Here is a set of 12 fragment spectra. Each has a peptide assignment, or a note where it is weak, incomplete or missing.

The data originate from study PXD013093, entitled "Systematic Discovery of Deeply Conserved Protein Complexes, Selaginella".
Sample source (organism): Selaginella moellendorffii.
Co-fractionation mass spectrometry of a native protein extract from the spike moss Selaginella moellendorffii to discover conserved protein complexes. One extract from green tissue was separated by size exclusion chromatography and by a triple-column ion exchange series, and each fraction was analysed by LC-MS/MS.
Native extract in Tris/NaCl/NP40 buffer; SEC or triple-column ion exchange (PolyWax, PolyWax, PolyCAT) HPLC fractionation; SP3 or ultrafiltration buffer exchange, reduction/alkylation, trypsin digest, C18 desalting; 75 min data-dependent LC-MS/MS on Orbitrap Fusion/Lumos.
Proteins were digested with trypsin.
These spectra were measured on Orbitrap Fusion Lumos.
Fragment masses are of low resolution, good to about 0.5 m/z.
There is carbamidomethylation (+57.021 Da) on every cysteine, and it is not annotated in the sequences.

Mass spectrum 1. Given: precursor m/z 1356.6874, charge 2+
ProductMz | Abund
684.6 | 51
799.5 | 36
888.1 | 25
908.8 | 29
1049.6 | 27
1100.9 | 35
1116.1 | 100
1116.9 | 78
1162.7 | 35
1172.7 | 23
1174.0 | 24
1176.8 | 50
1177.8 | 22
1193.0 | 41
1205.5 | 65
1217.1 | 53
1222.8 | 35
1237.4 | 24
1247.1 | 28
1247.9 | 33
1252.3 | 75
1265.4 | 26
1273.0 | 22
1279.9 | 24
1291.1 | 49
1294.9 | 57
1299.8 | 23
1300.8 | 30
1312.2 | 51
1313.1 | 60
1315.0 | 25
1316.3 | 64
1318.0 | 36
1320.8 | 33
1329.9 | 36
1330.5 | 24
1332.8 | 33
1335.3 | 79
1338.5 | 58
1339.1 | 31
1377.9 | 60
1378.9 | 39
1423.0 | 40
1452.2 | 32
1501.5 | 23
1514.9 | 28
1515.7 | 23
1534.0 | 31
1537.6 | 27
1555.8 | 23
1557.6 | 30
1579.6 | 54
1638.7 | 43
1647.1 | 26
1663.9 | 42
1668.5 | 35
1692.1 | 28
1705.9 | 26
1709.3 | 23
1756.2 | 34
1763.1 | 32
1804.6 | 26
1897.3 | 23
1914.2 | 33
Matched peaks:
684.6 y7
799.5 y8 +D
1049.6 y10 +SY
1162.7 y11 +L
1291.1 y12 +Q
1377.9 y13 +S
1692.1 y16 +NTV
1763.1 y17 +A
1247.9 y23^2
1423.0 b13
1663.9 b15 +QL
1914.2 b17 +SY
1273.0 y12-18
1647.1 b15-17
1897.3 b17-17
1378.9 y13 iso1
Rank 1: FAYVLNELANTVSQLSYDPGNGALR (90%)
Explained intensity: 24%

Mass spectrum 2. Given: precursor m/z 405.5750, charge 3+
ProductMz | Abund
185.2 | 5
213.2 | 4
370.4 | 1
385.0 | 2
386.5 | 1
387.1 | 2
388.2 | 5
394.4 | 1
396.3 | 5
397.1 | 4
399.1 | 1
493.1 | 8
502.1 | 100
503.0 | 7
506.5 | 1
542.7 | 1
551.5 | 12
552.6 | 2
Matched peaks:
388.2 y3 +LKK
502.1 y9^2
551.5 y10^2 +V
213.2 b2 +IV
185.2 a2
Rank 1: IVGADKDQLKK (90%)
Explained intensity: 77%

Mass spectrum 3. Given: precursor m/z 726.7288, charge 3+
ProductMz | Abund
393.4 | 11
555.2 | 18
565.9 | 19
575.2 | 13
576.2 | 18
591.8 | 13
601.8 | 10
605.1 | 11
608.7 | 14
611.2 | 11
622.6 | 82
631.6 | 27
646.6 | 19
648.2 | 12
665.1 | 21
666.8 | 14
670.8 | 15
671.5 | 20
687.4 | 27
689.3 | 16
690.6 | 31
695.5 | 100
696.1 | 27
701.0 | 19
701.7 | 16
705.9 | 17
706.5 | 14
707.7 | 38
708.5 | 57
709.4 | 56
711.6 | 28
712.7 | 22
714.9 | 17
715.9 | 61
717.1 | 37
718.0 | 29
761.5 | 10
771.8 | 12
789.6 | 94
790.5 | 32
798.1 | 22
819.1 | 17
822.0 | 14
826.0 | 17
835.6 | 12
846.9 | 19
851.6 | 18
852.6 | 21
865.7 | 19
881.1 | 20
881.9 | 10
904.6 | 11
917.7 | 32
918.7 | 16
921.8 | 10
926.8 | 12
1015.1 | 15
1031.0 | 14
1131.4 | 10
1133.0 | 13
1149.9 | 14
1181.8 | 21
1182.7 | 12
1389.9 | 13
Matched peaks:
789.6 y7
917.7 y8 +Q
707.7 y13^2
851.6 b8
575.2 b11^2 +PVT
631.6 b12^2 +I
1389.9 b13 +Q
695.5 b13^2
622.6 b12-18^2
790.5 y7 iso1
918.7 y8 iso1
Rank 1: DRPAQPVSPVTIQPLEFAGR (90%)
Explained intensity: 31%

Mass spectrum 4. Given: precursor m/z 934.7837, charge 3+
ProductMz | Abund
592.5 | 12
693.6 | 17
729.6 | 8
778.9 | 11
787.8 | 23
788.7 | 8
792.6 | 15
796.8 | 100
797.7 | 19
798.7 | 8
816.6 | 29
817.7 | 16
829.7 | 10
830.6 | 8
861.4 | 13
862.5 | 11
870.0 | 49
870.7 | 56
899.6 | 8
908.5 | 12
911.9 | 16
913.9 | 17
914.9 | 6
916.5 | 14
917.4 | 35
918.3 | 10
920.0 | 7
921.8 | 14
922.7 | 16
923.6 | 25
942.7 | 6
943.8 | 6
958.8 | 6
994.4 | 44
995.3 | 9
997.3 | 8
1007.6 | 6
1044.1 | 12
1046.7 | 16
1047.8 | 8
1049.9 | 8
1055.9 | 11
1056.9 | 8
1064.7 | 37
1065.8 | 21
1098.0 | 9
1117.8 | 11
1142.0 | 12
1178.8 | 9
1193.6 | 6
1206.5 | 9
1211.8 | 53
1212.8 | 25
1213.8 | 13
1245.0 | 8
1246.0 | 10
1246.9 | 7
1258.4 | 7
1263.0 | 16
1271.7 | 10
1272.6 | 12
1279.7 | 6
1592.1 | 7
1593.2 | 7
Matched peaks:
592.5 y5
693.6 y6 +T
792.6 y7 +V
921.8 y8 +E
1049.9 y9 +Q
1178.8 y10 +E
1279.7 y11 +T
1592.1 y15
796.8 y15^2
870.0 y16^2 +F
943.8 y17^2 +F
994.4 y18^2 +T
816.6 b6
917.4 b7 +T
1064.7 b8 +F
1211.8 b9 +F
1055.9 b18^2
787.8 y15-18^2
899.6 b7-18
1193.6 b9-18
997.3 b17-18^2
1206.5 b21-18^2
1046.7 b8-18 or b18-18^2
817.7 b6 iso1
918.3 b7 iso1
1065.8 b8 iso1
1212.8 b9 iso1
1593.2 y15 iso1
Rank 1: DKYYFVTFFPTGGTEQEVTSMINK (99%)
Explained intensity: 58%

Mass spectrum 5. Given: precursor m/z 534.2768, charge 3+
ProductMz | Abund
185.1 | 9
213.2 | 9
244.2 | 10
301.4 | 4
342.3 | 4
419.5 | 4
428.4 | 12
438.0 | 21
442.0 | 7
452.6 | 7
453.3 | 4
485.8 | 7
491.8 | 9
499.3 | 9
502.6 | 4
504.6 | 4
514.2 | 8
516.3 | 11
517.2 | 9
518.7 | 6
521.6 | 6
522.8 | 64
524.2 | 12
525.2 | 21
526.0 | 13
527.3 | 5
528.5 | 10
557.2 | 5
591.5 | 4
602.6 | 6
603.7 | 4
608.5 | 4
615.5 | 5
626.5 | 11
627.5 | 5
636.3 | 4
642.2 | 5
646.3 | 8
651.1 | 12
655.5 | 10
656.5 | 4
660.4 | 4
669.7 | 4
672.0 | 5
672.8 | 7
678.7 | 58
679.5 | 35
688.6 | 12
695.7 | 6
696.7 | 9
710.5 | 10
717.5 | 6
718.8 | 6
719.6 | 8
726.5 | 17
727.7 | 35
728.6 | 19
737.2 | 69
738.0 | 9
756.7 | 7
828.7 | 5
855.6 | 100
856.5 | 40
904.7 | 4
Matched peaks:
301.4 y3 +PGK
626.5 y6 +SHT
438.0 y8^2 +TF
688.6 y12^2
737.2 y13^2 +P
491.8 y13^3
651.1 b11^2
727.7 b13^2 +PG
522.8 b9-18^2
528.5 precursor-18^3
627.5 y6 iso1
Rank 1: KPSIWDTFSHTPGK (80%)

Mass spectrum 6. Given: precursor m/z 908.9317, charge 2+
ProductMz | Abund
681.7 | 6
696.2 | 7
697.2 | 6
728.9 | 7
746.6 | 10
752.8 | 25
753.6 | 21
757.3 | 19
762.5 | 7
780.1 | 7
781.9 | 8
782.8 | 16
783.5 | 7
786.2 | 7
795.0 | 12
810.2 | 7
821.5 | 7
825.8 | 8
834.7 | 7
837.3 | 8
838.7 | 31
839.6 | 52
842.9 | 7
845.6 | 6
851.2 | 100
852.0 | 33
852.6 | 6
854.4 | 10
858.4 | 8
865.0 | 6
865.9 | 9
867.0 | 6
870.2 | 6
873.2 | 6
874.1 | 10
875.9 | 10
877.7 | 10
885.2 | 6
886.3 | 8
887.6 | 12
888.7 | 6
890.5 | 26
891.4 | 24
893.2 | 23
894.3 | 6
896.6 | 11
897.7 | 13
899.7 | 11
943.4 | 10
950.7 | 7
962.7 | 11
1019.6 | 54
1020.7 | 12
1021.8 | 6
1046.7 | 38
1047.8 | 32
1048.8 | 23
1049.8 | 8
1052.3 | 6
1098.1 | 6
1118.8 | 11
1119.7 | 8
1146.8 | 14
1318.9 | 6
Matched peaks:
962.7 y8
1019.6 y9 +G
1118.8 y10 +V
1318.9 y12 +SI
681.7 b6-18
1020.7 y9 iso1
1119.7 y10 iso1
Rank 1: TSYFSIVGPQSDNVM(ox)R (90%)
Explained intensity: 12%

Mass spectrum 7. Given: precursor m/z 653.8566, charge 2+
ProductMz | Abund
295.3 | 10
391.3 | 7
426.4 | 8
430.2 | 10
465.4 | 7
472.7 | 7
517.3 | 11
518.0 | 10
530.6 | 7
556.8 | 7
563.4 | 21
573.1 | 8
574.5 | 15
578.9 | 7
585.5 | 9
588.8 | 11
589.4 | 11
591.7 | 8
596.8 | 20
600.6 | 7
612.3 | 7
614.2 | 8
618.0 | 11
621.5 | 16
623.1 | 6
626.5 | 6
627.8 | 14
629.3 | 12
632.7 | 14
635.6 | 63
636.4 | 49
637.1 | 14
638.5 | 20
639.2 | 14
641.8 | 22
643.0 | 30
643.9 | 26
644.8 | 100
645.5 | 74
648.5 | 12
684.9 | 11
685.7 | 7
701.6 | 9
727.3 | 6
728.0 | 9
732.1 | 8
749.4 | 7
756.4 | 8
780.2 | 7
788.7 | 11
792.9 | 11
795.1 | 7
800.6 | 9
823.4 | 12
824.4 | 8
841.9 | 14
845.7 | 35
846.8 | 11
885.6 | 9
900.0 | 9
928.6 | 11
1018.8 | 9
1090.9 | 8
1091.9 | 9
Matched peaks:
517.3 y5
701.6 y7 +LA
788.7 y8 +S
845.7 y9 +G
391.3 b4
885.6 b10-18
644.8 precursor-18^2
846.8 y9 iso1
Rank 1: MGTTAGSLALLGSK (90%)
Explained intensity: 20%

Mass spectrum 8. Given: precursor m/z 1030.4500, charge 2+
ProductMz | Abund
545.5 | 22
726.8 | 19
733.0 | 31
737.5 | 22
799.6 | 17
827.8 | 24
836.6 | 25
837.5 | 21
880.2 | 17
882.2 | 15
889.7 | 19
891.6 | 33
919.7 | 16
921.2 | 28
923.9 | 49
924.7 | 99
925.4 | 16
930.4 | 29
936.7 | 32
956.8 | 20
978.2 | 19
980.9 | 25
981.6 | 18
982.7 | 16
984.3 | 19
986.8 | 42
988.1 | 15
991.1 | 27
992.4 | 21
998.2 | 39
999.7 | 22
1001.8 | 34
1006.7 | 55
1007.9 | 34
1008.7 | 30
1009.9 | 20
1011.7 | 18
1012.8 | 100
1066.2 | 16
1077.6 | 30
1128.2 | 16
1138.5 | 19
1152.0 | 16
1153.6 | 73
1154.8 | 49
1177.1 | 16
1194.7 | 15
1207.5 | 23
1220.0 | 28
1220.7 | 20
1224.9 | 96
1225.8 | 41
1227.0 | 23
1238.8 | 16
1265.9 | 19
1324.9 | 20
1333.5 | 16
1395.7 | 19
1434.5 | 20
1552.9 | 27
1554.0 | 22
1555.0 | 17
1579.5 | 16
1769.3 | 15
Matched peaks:
891.6 y7
1006.7 y8 +D
1153.6 y9 +F
1224.9 y10 +A
1552.9 y14
827.8 y15^2 +T
737.5 b7
836.6 b8 +V
889.7 b9-18
1007.9 y8 iso1
1154.8 y9 iso1
1225.8 y10 iso1
1554.0 y14 iso1
Rank 1: YGWTGGDVAFDTYFSM(ox)AR (90%)
Explained intensity: 29%

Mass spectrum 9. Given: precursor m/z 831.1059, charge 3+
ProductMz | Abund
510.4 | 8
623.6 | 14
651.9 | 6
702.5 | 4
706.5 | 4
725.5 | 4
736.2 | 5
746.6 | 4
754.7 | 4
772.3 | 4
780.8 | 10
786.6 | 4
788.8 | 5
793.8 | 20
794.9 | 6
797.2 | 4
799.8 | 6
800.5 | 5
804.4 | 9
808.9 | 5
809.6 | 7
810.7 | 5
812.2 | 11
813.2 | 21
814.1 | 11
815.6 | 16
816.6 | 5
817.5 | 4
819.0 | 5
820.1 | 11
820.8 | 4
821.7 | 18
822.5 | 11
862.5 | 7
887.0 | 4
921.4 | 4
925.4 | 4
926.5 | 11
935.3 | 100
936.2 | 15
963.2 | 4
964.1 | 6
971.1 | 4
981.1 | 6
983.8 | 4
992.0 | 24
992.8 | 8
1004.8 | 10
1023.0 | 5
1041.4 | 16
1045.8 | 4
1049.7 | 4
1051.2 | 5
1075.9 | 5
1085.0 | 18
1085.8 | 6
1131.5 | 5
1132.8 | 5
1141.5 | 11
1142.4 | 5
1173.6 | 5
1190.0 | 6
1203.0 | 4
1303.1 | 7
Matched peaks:
1004.8 y8
780.8 y13^2
935.3 y16^2 +PPD
992.0 y17^2 +L
1041.4 y18^2 +V
1085.0 y19^2 +S
1141.5 y20^2 +I
793.8 y21^3 +P
510.4 b5
623.6 b6 +L
799.8 b8-18
Rank 1: IPISVLPPDKEPSNGCHLYNLK (99%)
Explained intensity: 41%

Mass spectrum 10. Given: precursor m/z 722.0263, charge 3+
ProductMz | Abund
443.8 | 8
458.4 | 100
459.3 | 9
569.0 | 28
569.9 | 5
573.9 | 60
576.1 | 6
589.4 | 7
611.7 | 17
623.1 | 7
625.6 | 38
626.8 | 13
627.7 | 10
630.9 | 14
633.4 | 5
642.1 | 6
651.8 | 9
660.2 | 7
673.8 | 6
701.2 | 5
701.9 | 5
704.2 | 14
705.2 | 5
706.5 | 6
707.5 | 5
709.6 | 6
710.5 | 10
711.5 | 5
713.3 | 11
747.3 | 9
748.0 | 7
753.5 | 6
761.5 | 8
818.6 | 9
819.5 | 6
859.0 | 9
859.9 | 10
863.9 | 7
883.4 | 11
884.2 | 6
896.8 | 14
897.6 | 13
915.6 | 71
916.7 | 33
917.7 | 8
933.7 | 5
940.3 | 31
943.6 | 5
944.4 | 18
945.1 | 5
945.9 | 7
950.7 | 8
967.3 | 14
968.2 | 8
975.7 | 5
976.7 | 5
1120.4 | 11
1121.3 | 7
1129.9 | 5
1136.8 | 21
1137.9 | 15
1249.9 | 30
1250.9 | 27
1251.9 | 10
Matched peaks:
633.4 y6
761.5 y8 +GA
818.6 y9 +G
915.6 y10 +P
458.4 y10^2
950.7 b7
1136.8 b9 +AD
569.0 b9^2
1249.9 b10 +I
625.6 b10^2
859.9 b16^2
967.3 b18^2 +SQ
710.5 a5
916.7 y10 iso1
1137.9 b9 iso1
1250.9 b10 iso1
Rank 1: EWVHWIVADIPGGADASQGR (90%)
Explained intensity: 48%

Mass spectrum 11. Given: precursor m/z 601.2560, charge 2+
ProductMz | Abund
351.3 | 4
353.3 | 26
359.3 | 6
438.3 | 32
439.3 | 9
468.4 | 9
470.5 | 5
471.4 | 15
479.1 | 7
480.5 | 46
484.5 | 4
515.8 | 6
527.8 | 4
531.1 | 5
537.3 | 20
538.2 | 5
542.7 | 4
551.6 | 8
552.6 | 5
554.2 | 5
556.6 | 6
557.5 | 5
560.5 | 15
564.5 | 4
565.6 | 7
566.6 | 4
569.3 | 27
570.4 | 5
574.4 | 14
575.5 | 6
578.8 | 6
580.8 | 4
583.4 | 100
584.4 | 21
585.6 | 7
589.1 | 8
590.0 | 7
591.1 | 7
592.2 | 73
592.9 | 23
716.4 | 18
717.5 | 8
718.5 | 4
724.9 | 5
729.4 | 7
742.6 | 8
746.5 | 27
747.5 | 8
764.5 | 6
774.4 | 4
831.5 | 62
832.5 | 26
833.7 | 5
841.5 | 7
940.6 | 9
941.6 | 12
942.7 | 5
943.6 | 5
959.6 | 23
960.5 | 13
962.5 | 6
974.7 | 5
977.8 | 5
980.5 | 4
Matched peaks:
351.3 y3 +M(ox)GK
438.3 y4 +S
716.4 y6 +DY
831.5 y7 +D
959.6 y8 +Q
480.5 y8^2
764.5 b6
353.3 b3-18
468.4 b4-18
583.4 b5-18
746.5 b6-18
980.5 b8-18
592.2 precursor-18^2
439.3 y4 iso1
584.4 b5-18 iso1
717.5 y6 iso1
832.5 y7 iso1
960.5 y8 iso1
Rank 1: EIQDDYSM(ox)GK (99%)
Explained intensity: 59%

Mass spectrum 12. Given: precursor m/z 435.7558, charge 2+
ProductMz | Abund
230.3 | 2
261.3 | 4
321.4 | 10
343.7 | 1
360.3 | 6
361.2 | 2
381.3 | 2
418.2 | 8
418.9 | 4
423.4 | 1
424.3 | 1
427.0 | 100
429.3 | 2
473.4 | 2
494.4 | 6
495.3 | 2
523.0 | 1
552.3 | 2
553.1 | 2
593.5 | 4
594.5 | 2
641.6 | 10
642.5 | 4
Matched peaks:
261.3 y2 +NK
360.3 y3 +V
641.6 y6 +PAL
321.4 y6^2
230.3 b2 +QT
381.3 b4-17
494.4 b5-17
593.5 b6-17
427.0 precursor-18^2
361.2 y3 iso1
495.3 b5-17 iso1
594.5 b6-17 iso1
642.5 y6 iso1
Rank 1: QTPALVNK (98%)
Explained intensity: 86%